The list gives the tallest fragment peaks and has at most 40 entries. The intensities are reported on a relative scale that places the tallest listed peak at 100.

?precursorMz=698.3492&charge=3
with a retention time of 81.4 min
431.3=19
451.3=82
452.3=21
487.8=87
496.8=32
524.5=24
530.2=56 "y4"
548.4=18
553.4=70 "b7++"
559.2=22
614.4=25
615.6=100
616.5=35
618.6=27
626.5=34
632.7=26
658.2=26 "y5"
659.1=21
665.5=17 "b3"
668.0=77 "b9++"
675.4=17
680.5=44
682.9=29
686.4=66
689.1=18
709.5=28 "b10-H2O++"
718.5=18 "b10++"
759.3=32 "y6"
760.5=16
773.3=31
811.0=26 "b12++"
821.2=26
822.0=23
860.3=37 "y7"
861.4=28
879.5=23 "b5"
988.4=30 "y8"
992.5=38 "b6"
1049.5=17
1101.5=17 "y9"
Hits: {"(+304.21)-MNDLTIIQTTQGFC(+47.98)R": "fairly high, 85%"}
Modifications: a TMTpro tag on the N-terminus and trioxidation on C14
Chemical formula: C81[13C]7H146N22[15N]2O30S2
Calculated mass: 2092.0254 Da
Precursor error: +0.2 ppm
Bond coverage: 9 of 14
Measured neutral mass: 2092.026 Da
Stretches of unproven order: M1-D3, L4-T5, F13-R15

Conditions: Sample source (organism): Homo sapiens. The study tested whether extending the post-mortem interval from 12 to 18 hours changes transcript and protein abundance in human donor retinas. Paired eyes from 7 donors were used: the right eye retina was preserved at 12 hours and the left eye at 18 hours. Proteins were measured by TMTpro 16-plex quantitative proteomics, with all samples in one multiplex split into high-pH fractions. Recorded for this sample: material: retina (macular punch inferior to fovea); mixed in multiplex: post-mortem interval 12 h and 18 h, 7 donors; fraction: high pH fraction 26% acetonitrile. Protease: trypsin. Fragmentation by CID; spectra measured on Orbitrap Eclipse. MS2 resolution: low (0.5 m/z tolerance).